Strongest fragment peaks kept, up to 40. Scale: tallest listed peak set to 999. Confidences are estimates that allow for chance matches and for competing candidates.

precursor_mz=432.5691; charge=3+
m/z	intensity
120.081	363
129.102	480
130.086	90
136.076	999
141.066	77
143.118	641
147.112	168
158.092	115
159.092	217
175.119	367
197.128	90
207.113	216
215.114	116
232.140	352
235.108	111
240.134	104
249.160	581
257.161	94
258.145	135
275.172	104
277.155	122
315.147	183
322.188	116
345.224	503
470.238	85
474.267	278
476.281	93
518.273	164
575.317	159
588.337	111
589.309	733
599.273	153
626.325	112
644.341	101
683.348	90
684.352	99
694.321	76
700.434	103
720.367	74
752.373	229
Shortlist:
1. KLSFTGSTEIGR (fairly high, 95%)
Chemical formula: C56H94N16O19 | Intensity explained: 26% | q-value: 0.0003 | Neutral mass: 1294.685 Da
Marked peaks:
y1 175.119
y2 232.140
y3 345.224
y4 474.267
y5 575.317
y1-17 158.092
y2-17 215.114
y6-18 644.341
imm(F) 120.081

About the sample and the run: Proteins were digested with trypsin. Spectra from Q Exactive Plus, fragmentation method HCD.